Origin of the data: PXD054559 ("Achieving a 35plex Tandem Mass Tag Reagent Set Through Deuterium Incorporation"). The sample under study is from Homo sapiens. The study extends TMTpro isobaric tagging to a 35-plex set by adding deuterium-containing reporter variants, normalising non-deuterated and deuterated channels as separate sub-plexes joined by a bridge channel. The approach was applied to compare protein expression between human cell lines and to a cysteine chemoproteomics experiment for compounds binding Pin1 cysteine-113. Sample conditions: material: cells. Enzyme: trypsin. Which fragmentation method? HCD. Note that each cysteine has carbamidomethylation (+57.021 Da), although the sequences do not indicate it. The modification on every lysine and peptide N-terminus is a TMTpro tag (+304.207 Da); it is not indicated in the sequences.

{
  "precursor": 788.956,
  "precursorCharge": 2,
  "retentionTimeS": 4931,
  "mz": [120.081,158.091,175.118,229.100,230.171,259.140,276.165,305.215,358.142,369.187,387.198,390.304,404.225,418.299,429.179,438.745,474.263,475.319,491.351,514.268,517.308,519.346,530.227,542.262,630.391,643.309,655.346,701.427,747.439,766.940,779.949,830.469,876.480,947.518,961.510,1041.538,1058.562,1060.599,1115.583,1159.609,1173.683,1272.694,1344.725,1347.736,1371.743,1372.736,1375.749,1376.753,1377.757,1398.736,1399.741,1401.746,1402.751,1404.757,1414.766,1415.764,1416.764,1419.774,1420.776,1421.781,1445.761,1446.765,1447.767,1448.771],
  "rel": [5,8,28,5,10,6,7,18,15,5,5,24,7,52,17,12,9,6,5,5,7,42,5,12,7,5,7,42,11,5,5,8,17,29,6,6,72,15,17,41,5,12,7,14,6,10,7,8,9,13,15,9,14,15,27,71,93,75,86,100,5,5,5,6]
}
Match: LTPMEALLQTR (99%)
PTMs: only the fixed ones; Molecular formula: C63[13C]7H122N16[15N]2O20S; Calculated monoisotopic mass: 1575.8979 Da; Bond coverage: 10 of 10; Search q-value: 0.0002; Protein: Dual E2 ubiquitin-conjugating enzyme/E3 ubiquitin-protein ligase BIRC6 (BIRC6, Q9NR09); Position in protein: 1485-1495; Organism: Homo sapiens; Stretches of unproven order: none
Peak assignments: 158.091 = y1-NH3+, 175.118 = y1+, 259.140 = y2-NH3+, 276.165 = y2+, 305.215 = tag ion, 358.142 = PME internal, 387.198 = y3-NH3+, 390.304 = a1+, 404.225 = y3+, 418.299 = b1+, 429.179 = PMEA internal, 491.351 = a2+, 517.308 = y4+, 519.346 = b2+, 542.262 = PMEAL internal, 630.391 = y5+, 655.346 = PMEALL internal, 701.427 = y6+, 747.439 = b4+, 779.949 = precursor-H2O++, 830.469 = y7+, 876.480 = b5+, 947.518 = b6+, 961.510 = y8+, 1041.538 = y9-NH3+, 1058.562 = y9+, 1060.599 = b7+, 1159.609 = y10+, 1173.683 = b8+